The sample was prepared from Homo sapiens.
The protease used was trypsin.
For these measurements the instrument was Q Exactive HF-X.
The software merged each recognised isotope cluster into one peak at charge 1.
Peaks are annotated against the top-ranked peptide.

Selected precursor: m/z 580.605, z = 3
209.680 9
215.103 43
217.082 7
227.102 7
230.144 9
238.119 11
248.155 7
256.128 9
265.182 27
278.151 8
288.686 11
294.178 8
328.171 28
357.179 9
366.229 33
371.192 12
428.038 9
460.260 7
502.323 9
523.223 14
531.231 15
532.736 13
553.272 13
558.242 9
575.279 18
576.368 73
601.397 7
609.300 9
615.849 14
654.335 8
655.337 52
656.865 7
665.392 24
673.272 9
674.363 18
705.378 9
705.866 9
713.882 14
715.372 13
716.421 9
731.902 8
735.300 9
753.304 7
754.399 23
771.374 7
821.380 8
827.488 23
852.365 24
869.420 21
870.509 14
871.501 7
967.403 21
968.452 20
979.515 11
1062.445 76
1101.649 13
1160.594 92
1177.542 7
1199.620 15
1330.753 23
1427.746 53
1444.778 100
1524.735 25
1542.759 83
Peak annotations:
m/z 215.103: b2
m/z 248.155: y2-NH3
m/z 265.182: y2
m/z 288.686: y5 2+
m/z 366.229: y3
m/z 558.242: int VER[Label:13C(6)]S[Phospho]
m/z 576.368: y5
m/z 674.363: b6-H3PO4
m/z 716.421: y7-H3PO4
m/z 852.365: b7-NH3
m/z 1199.620: y11-H3PO4
m/z 1542.759: y14-H3PO4
Possible identities: {"VDVER[Label:13C(6)]S[Phospho]PGGT[Phospho]PLTNK[Label:2H(4)]": 0.99}
Elemental formula: C60[13C]6H110[2H]4N20O30P2 | Monoisotopic mass: 1738.7937 Da | Explained intensity: 27% | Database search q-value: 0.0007 | Observed mass: 1738.793 Da